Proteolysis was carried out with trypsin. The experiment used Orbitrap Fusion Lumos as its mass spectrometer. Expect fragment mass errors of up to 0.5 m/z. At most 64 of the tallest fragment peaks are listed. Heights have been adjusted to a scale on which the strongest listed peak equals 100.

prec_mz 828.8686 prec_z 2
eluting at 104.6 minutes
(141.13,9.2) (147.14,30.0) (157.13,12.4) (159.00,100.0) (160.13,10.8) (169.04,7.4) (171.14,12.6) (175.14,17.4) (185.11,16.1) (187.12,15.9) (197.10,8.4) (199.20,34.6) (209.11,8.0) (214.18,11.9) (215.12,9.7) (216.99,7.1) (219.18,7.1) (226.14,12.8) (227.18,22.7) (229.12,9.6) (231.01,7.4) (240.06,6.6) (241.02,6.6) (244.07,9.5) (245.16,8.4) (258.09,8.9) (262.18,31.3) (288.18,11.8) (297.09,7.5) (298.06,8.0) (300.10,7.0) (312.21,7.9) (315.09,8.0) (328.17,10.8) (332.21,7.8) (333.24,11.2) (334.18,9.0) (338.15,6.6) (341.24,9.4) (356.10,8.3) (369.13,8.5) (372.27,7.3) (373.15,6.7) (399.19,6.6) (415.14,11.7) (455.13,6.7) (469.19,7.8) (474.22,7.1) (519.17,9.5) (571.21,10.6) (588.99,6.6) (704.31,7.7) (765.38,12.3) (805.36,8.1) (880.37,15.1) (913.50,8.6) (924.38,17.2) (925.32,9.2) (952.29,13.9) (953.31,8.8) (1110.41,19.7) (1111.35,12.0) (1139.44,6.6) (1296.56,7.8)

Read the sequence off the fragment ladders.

Precursor m/z 828.8686 at 2+ works out to 1655.723 Da neutral mass.

From a start of water plus a proton (19.018), the y ions read from the C-terminal end:
y1 147.14: +128.12 = K/Q
y2 262.18: +115.04 = D
y3 333.24: +71.06 = A
y4 519.17: +185.93 = W
Whole peptide (MH+) minus the last y ion: 1137.56 = residues left unassigned

With a proton (1.007) as the starting point, the b ladder from the N-terminus reads:
b2 231.01: +230.00 = a gap that may be D + D, or E + T, or M + V (this step gives no order)
b3 332.21: +101.20 = T
b? 704.31: +372.10 = tentatively W + W
b? 805.36: +101.05 = T
b? 952.29: +146.93 = F

Across the two ladders, b 952.29 to the complement of y 519.17: 186.28 = W

Together the steps give <230.00>T<372.10>TFWWAD(K/Q), with each open stretch written as its mass.

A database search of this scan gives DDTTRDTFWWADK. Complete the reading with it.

DD weighs 230.054, for the gap of 230.00.
TRD weighs 372.176, for the gap of 372.10.
The whole peptide comes to 1655.722 Da, against 1655.723 measured.

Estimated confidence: 99%
Marked peaks:
* 147.14 = y(1)
* 262.18 = y(2)
* 333.24 = y(3)
* 519.17 = y(4)
* 231.01 = b(2)
* 332.21 = b(3)
* 704.31 = b(6)
* 805.36 = b(7)
* 952.29 = b(8)
* 244.07 = y(2)-H2O
* 415.14 = b(4)-H2O
* 571.21 = b(5)-H2O
* 924.38 = a(8)
* 1296.56 = a(10)
* 159.00 = immonium W